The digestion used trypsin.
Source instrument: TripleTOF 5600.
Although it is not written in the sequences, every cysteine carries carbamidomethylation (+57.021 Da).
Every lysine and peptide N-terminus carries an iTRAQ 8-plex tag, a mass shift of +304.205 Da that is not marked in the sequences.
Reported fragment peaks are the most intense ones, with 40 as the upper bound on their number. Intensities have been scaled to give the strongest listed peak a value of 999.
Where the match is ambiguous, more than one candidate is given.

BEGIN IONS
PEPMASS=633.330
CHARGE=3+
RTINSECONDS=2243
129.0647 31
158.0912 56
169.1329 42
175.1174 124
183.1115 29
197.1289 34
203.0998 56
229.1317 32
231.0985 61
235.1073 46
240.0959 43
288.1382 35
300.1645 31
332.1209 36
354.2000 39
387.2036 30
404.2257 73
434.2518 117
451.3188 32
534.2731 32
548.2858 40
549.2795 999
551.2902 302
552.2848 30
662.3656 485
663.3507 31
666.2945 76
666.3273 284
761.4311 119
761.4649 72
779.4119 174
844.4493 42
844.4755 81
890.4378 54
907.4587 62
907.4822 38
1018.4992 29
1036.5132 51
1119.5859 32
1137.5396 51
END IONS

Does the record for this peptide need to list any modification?
No reportable modification.

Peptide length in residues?
14 residues in total.

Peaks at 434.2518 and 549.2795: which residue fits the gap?
The spacing comes out at 115.0277. That corresponds to aspartate (D), residue mass 115.0269.

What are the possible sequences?
EDIVTEQIDFSAAR (confidence 99%)

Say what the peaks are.
158.0912 y1-NH3, 175.1174 y1, 203.0998 int(TE-CO), 229.1317 y2-NH3, 231.0985 int(TE), 235.1073 int(FS), 300.1645 y3-NH3, 387.2036 y4-NH3, 404.2257 y4, 434.2518 b1, 534.2731 y5-NH3, 549.2795 b2, 551.2902 y5, 662.3656 b3, 666.3273 y6, 761.4311 b4, 779.4119 y7, 844.4755 b5-H2O, 890.4378 y8-NH3, 907.4587 y8, 1018.4992 y9-H2O, 1036.5132 y9, 1119.5859 b7, 1137.5396 y10

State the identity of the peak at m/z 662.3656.
What appears at m/z 662.3656 is b3, namely the first 3 residues (EDI), charge 1+.

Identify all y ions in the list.
y1, y4, y5, y6, y7, y8, y9 and y10.